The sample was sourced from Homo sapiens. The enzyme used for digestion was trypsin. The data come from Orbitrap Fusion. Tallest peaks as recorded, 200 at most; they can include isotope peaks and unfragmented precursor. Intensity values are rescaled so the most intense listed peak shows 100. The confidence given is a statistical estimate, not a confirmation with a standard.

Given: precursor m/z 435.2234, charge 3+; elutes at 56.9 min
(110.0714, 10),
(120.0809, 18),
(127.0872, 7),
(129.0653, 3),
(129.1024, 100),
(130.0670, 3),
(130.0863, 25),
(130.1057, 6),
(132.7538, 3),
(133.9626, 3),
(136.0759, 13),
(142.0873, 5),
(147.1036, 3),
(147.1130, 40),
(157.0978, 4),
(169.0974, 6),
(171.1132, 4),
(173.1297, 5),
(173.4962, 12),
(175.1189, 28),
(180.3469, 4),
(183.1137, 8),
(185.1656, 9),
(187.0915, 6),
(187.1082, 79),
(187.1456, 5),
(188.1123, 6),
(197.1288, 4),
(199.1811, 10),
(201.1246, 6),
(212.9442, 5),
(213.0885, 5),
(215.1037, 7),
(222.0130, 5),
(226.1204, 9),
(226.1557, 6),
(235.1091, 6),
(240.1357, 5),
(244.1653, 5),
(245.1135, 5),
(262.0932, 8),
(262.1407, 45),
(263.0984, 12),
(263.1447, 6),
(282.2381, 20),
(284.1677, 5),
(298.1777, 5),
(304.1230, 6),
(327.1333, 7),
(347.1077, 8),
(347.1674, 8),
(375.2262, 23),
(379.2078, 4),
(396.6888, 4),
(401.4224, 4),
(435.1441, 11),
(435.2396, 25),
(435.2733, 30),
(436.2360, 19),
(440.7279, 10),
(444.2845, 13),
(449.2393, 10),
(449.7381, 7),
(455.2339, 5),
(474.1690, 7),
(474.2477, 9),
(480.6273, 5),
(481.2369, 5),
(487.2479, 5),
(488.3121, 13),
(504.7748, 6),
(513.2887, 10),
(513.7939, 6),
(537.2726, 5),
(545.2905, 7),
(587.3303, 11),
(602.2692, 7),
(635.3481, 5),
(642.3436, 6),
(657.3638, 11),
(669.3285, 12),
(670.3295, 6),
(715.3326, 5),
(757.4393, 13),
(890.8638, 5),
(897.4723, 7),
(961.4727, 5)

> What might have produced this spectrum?
DVKPDNM[Oxidation]LLDK
Chance of being right: 0.99

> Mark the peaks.
129.10 y1-H2O, 130.09 y1-NH3, 130.11 y1-H2O+i, 147.11 y1, 187.11 a2, 188.11 a2+i, 215.10 b2, 245.11 y2-NH3, 262.14 y2, 263.14 y2+i, 327.13 internal-PDN, 375.23 y3, 449.24 y8-CH4SO²⁺, 449.74 y8-CH4SO²⁺+i, 474.17 internal-PDNM[Oxidation], 481.24 y8²⁺, 488.31 y4, 513.29 y9-CH4SO²⁺, 513.79 y9-CH4SO²⁺+i, 537.27 b5-H2O, 545.29 y9²⁺, 635.35 y5, 669.33 b6, 670.33 b6+i, 897.47 y8-CH4SO, 961.47 y8

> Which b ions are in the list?
b2 and b6.

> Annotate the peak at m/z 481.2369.
It is y8²⁺ at m/z 481.2369: the last 8 residues (PDNMLLDK), charge 2+.